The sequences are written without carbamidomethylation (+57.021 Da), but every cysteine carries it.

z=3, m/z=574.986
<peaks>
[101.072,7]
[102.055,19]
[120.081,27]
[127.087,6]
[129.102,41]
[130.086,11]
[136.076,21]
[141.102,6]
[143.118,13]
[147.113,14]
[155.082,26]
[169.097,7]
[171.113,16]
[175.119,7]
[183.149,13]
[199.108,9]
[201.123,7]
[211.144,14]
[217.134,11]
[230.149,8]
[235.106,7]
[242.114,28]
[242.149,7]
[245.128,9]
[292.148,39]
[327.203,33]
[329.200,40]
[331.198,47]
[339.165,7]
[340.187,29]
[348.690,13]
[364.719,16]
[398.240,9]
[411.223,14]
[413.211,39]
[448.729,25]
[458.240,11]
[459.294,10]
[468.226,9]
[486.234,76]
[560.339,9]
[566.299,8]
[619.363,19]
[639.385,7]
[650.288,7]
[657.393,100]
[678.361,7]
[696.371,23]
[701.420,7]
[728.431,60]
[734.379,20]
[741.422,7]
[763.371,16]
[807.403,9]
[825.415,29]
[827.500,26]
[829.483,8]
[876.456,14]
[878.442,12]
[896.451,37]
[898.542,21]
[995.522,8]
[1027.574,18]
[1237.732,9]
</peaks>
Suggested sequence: PGSPFPLEAVAPTKPSK
ID confidence: very strong, 99%
Theoretical neutral mass: 1721.9352 Da
Backbone bonds with an ion: 13 of 16
Protein: Filamin-A (FLNA, P21333)
Position in protein: 1053-1069
Ions assigned:
mz,ion
147.113,y1
331.198,y3
459.294,y4
230.149,y4++
560.339,y5
657.393,y6
329.200,y6++
728.431,y7
364.719,y7++
827.500,y8
898.542,y9
1027.574,y10
619.363,y12++
741.422,y14++
155.082,b2
242.114,b3
339.165,b4
486.234,b5
696.371,b7
825.415,b8
896.451,b9
995.522,b10
129.102,y1-H2O
130.086,y1-NH3
639.385,y6-H2O
468.226,b5-H2O
678.361,b7-H2O
807.403,b8-H2O
878.442,b9-H2O
127.087,a2
458.240,a5
141.102,internal-AP-CO
143.118,internal-AV-CO
169.097,internal-AP
171.113,internal-AV
183.149,internal-PL-CO
199.108,internal-PT
211.144,internal-PL
217.134,internal-PF-CO
242.149,internal-AVA
245.128,internal-PF
327.203,internal-PTK
340.187,internal-PLE
398.240,internal-APTK
411.223,internal-PLEA
102.055,imm(E)
120.081,imm(F)

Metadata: Species sampled: Homo sapiens. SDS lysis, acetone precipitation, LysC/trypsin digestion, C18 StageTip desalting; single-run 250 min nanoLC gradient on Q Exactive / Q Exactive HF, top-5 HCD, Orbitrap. Sample conditions: material: cell line; strain: IOSE7675. Dissociation method: HCD.